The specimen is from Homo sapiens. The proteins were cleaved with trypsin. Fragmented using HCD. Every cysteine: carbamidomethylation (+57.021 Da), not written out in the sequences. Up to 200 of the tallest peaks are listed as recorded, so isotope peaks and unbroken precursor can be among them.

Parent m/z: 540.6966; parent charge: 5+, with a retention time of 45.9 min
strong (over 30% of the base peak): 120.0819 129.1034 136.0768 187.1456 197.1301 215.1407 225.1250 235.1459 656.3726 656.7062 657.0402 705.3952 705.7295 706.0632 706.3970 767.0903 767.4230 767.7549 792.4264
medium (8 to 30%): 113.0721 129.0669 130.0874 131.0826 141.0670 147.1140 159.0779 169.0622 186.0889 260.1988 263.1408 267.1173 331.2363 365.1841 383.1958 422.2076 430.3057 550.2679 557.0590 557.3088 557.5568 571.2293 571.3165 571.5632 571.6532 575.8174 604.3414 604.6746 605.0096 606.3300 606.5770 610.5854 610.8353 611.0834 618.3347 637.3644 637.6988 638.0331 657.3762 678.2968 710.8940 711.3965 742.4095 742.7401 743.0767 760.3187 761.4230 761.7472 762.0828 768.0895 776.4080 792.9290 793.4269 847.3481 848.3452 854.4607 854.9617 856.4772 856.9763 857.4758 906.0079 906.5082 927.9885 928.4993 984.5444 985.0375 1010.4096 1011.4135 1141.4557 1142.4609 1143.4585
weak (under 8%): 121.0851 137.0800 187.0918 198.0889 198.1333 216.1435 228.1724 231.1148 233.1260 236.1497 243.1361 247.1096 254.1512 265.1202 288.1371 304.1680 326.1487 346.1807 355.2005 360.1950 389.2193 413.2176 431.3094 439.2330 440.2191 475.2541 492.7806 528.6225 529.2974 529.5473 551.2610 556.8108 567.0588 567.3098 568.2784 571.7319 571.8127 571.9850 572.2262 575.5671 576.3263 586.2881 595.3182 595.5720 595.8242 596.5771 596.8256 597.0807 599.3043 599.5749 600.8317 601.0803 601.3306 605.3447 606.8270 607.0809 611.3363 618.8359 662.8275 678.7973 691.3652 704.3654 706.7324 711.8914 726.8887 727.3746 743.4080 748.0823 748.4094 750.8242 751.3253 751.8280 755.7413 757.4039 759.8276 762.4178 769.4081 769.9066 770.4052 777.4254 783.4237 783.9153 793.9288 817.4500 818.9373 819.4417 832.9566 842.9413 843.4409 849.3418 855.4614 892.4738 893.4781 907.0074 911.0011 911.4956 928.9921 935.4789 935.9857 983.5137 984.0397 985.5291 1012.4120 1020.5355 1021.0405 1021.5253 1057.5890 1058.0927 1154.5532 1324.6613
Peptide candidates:
1) ELGTGQFGVVKYGKWRGQYDVAIK	0.99
Monoisotopic mass: 2698.4231 Da; Precursor error: +8.7 ppm; Explained intensity: 58%; Cleavages seen: 16 of 23; Protein match: Tyrosine-protein kinase BTK (BTK, Q06187); Position in protein: 407-430; Species: Homo sapiens
Fragment matches: imm F = 120.0819, imm F M+1 = 121.0851, y1-H2O = 129.1034, y1-NH3 = 130.0874, int. GT-CO = 131.0826, imm Y = 136.0768, imm Y M+1 = 137.0800, int. GT-H2O = 141.0670, y1 = 147.1140, int. GT = 159.0779, int. GQ = 186.0889, int. GQ M+1 = 187.0918, a2 = 215.1407, a2 M+1 = 216.1435, b2-H2O = 225.1250, int. VK = 228.1724, b2 = 243.1361, y2 = 260.1988, int. FGV = 304.1680, y3 = 331.2363, b4-H2O = 383.1958, y4 = 430.3057, y4 M+1 = 431.3094, b5-H2O = 440.2191, y13+++ = 528.6225, b6-H2O = 568.2784, y14+++ = 571.3165, y14+++ M+1 = 571.6532, y14+++ M+2 = 571.9850, b6 = 586.2881, y15+++ = 604.3414, y15+++ M+1 = 604.6746, y15+++ M+2 = 605.0096, y15+++ M+3 = 605.3447, y10++ = 618.3347, y10++ M+1 = 618.8359, y16+++ = 637.3644, y16+++ M+1 = 637.6988, y16+++ M+2 = 638.0331, y17+++ = 656.3726, y17+++ M+1 = 656.7062, y17+++ M+2 = 657.0402, y17+++ M+3 = 657.3762, y6-NH3 = 691.3652, y18+++ = 705.3952, y18+++ M+1 = 705.7295, y18+++ M+2 = 706.0632, y18+++ M+3 = 706.3970, y12++ = 710.8940, y12++ M+1 = 711.3965, y19+++ = 748.0823, y20+++ = 767.0903, y20+++ M+1 = 767.4230, y20+++ M+2 = 767.7549, y20+++ M+3 = 768.0895, y13-H2O++ = 783.4237, y13-NH3++ = 783.9153, y13++ = 792.4264, y13++ M+1 = 792.9290, y13++ M+2 = 793.4269, y13++ M+3 = 793.9288, y14++ = 856.4772, y14++ M+1 = 856.9763, y14++ M+2 = 857.4758, y8 = 893.4781, y15++ = 906.0079, y15++ M+1 = 906.5082, y15++ M+2 = 907.0074, y18++ = 1057.5890, y18++ M+1 = 1058.0927